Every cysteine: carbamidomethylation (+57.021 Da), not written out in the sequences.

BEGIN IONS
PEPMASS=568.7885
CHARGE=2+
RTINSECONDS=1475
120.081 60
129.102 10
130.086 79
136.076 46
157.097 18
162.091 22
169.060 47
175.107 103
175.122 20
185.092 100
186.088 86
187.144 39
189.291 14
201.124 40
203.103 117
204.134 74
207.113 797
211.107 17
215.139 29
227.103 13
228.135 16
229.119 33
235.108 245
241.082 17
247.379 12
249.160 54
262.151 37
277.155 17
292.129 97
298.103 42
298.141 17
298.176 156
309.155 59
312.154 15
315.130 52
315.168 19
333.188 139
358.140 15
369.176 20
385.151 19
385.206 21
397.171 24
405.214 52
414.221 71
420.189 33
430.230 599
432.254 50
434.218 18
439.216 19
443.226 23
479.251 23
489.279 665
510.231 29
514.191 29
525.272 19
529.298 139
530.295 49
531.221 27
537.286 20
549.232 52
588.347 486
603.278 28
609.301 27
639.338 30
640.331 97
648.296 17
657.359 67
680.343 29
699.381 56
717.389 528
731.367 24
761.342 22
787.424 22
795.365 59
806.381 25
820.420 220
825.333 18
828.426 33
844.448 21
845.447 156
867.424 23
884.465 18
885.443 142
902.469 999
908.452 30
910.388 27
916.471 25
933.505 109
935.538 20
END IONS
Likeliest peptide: SFGQEVGVASR (prob. 99%)
PTMs: none
Elemental formula: C48H77N15O17
Precursor mass error: +0.2 ppm
Backbone bonds with an ion: 9 of 10
Protein match: Penicillin-binding protein PbpB (pbpB1, A0A0D8FXR8)
Protein positions: 219-229
Observed mass: 1135.562 Da
Order not fixed by the main ion series: S10-R11
Matched peaks:
y2+ 262.151
y3+ 333.188
y4+ 432.254
y5+ 489.279
y6+ 588.347
y7+ 717.389
y8+ 845.447
y9+ 902.469
y10++ 525.272
b2+ 235.108
b3+ 292.129
b4+ 420.189
b5+ 549.232
b6+ 648.296
y7-H2O+ 699.381
y8-NH3+ 828.426
y8-H2O++ 414.221
y9-H2O+ 884.465
y9-NH3+ 885.443
y9-NH3++ 443.226
b5-H2O+ 531.221
a2+ 207.113
int(VG-CO) 129.102
int(VG) 157.097
int(GQ) 186.088
int(EV-CO) 201.124
int(EV-H2O) 211.107
int(GVA) 228.135
int(EV) 229.119
int(GQE) 315.130
int(GVAS) 315.168
int(EVGV) 385.206
F immonium 120.081

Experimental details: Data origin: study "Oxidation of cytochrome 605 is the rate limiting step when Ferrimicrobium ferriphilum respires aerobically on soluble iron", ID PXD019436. Sample organism: Ferrimicrobium acidiphilum DSM 19497. The sample: strain: DSM 19497; material: cells. Cleaved with trypsin. Which instrument and fragmentation? Orbitrap Fusion and HCD.